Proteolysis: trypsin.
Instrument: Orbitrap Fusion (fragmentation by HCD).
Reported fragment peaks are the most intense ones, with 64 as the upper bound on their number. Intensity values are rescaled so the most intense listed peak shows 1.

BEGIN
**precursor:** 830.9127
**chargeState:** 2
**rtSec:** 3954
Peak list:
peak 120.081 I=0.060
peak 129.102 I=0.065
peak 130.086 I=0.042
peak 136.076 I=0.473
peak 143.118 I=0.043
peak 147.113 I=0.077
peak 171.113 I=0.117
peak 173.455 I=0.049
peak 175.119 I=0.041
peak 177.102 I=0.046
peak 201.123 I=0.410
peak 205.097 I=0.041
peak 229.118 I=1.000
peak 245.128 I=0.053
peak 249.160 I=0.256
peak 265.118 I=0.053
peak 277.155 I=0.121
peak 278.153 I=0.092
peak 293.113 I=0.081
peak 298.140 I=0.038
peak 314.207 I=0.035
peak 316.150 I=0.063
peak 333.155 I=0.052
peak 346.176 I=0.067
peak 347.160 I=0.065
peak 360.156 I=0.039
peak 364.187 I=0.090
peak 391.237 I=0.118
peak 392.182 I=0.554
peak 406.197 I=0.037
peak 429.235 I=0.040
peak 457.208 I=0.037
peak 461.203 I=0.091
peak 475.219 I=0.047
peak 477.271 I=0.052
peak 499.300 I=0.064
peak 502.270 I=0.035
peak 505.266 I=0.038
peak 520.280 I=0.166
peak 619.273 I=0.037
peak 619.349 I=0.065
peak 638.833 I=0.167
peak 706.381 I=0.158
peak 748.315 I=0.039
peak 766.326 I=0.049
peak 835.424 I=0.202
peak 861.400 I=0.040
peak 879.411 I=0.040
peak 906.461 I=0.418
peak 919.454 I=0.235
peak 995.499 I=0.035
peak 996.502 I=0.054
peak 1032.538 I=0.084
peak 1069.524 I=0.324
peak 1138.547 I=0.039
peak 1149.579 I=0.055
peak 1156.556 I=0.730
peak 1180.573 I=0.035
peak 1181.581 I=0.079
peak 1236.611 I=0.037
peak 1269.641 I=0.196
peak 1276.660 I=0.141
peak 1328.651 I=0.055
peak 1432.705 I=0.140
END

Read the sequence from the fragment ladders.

The 2+ precursor at m/z 830.9127 corresponds to a neutral mass of 1659.811 Da.

Beginning at water plus a proton (19.018), read the y ions from the C-terminus:
y1 147.113: +128.095 = K
y2 278.153: +131.040 = M
y3 391.237: +113.084 = L/I
y4 520.280: +129.043 = E
y5 619.349: +99.069 = V
y6 706.381: +87.032 = S
y7 835.424: +129.043 = E
y8 906.461: +71.037 = A
y9 1069.524: +163.063 = Y
y10 1156.556: +87.032 = S
y11 1269.641: +113.085 = L/I
y12 1432.705: +163.064 = Y
The last y ion falls 228.11 short of MH+, which corresponds to a gap consistent with D + L/I, or E + V, or M + P

We read the b series from the N-terminus, starting from a proton (1.007):
b2 229.118: +228.111 = a gap consistent with D + L/I, or E + V, or M + P
b3 392.182: +163.064 = Y
b4 505.266: +113.084 = L/I

The steps fix {228.111}YLSYAESVELMK, where a mass stands for residues that they leave open. L stands for leucine or isoleucine, which have the same mass.

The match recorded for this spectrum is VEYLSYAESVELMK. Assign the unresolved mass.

Gap 228.111 -> VE (228.111)
The peptide's calculated mass is 1659.807 Da.

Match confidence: confident
Labelled peaks:
- 129.102: y1-H2O
- 130.086: y1-NH3
- 136.076: immonium Y
- 147.113: y1
- 201.123: a2
- 229.118: b2
- 249.160: int. YL-CO
- 265.118: int. EY-CO
- 277.155: int. YL
- 278.153: y2
- 293.113: int. EY
- 298.140: int. ESV-H2O
- 316.150: int. ESV
- 364.187: a3
- 391.237: y3
- 392.182: b3
- 406.197: int. EYL
- 429.235: int. SVEL
- 477.271: a4
- 502.270: y4-H2O
- 505.266: b4
- 520.280: y4
- 619.349: y5
- 706.381: y6
- 835.424: y7
- 906.461: y8
- 1069.524: y9
- 1138.547: y10-H2O
- 1156.556: y10
- 1269.641: y11
- 1432.705: y12